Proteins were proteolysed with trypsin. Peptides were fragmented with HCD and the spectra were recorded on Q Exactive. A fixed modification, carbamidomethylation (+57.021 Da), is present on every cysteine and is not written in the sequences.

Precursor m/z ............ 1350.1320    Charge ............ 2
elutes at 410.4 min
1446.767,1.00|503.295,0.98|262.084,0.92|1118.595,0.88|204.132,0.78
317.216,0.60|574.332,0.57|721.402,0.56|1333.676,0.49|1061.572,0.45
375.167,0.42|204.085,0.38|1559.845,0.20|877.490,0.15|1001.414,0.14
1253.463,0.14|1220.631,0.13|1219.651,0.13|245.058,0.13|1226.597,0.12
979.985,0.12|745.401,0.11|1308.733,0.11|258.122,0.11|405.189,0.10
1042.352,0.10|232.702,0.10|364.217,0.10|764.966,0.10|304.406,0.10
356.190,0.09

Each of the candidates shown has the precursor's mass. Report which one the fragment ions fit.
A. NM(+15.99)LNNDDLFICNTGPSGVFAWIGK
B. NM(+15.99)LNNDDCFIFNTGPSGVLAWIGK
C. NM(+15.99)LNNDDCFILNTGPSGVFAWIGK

Chosen: C (NM(+15.99)LNNDDCFILNTGPSGVFAWIGK). Match counts for b and y ions: 12 for A, 8 for B and 14 for C.

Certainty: high, 99%
Peaks accounted for: 204.132 [y2], 317.216 [y3], 503.295 [y4], 574.332 [y5], 721.402 [y6], 877.490 [y8], 1061.572 [y10], 1118.595 [y11], 1219.651 [y12], 1333.676 [y13], 1446.767 [y14], 1559.845 [y15], 262.084 [b2], 375.167 [b3], 245.058 [b2-17], 258.122 [int. AW], 405.189 [int. FAW]